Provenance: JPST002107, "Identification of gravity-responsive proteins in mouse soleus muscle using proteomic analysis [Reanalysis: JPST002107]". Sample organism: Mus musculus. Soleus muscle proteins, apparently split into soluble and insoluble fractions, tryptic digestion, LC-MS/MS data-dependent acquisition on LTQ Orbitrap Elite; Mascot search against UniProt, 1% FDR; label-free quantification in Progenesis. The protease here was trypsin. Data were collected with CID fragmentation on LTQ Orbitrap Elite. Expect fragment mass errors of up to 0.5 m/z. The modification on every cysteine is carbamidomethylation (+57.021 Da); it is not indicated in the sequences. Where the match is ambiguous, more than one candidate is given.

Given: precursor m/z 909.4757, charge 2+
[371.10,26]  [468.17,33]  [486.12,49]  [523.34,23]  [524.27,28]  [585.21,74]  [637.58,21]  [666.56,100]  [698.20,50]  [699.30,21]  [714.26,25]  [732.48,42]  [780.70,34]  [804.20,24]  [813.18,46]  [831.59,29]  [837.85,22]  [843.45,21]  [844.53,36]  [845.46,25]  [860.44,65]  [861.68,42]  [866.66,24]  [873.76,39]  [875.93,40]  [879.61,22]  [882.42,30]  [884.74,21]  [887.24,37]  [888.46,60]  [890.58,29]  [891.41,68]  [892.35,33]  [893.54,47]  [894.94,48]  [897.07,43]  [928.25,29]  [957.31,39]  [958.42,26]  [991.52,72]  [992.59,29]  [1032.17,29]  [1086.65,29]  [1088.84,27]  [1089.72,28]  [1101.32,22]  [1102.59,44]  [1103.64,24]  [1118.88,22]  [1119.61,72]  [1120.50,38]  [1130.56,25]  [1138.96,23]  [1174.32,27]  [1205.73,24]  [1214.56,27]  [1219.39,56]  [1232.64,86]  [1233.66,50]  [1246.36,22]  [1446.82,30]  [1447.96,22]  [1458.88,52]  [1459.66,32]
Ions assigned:
666.56,y11^2
1232.64,y10
1119.61,y9
991.52,y8
860.44,y7
1233.66,y10 isotope
732.48,y6
1120.50,y9 isotope
844.53,y15^2
780.70,y13^2
1446.82,y12
1086.65,b10
992.59,y8 isotope
1214.56,y10-H2O
1447.96,y12 isotope
843.45,y7-NH3
Best hit: [Carbamyl]-SGALDVLQMKEEDVLK 0.85
PTMs: carbamylation on the N-terminus | Monoisotopic mass: 1816.9241 Da | Precursor error: +7.0 ppm | Share of listed intensity explained: 32% | Bond coverage: 9 of 15 | Source protein: Small ribosomal subunit protein uS2 (Rpsa, P14206) | Location: 2-17 | Protein's organism: Mus musculus | Precursor neutral mass: 1816.937 Da | Order not shown by the fragments: G2-A3, E11-K16